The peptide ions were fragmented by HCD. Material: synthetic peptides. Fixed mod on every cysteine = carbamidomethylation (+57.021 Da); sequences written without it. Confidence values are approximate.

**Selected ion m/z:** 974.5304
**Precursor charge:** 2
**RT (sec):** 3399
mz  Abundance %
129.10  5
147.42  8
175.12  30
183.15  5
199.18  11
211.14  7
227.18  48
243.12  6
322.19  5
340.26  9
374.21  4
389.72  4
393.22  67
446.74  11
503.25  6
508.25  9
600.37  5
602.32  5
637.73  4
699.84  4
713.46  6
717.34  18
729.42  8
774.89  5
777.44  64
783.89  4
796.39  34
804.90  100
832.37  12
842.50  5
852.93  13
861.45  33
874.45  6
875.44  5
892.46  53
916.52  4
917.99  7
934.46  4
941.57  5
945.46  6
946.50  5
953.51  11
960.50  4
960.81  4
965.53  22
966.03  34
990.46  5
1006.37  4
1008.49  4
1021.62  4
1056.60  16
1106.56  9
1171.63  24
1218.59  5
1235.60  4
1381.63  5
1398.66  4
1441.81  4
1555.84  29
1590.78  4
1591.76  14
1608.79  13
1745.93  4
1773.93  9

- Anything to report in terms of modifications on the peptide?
  No reportable modification.

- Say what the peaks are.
  175.12 [y1], 322.19 [y2], 393.22 [y3], 508.25 [y4], 777.44 [y6], 892.46 [y7], 1106.56 [y9], 1235.60 [y10], 1398.66 [y11], 699.84 [y11++], 1608.79 [y13], 804.90 [y13++], 861.45 [y14++], 917.99 [y15++], 227.18 [b2], 340.26 [b3], 713.46 [b6], 842.50 [b7], 941.57 [b8], 1056.60 [b9], 1171.63 [b10], 1555.84 [b13], 1773.93 [b15], 874.45 [y7-H2O], 875.44 [y7-NH3], 990.46 [y8-NH3], 1381.63 [y11-NH3], 1590.78 [y13-H2O], 1591.76 [y13-NH3], 796.39 [y13-NH3++], 852.93 [y14-NH3++], 199.18 [a2], 1745.93 [a15], 965.53 [precursor-H2O++], 966.03 [precursor-NH3++], 183.15 [int. LP-CO], 211.14 [int. LP], 374.21 [int. PLY], 503.25 [int. PLYE], 602.32 [int. PLYEV], 717.34 [int. PLYEVD]

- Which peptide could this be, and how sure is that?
  ILLPLYEVDDLRDAFR, near certain, 99%

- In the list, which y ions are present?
  y1, y2, y3, y4, y6, y7, y9, y10, y11, y13, y14 and y15.

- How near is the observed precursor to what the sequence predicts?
  The deviation from the calculated m/z of 974.5306 is -0.2 ppm.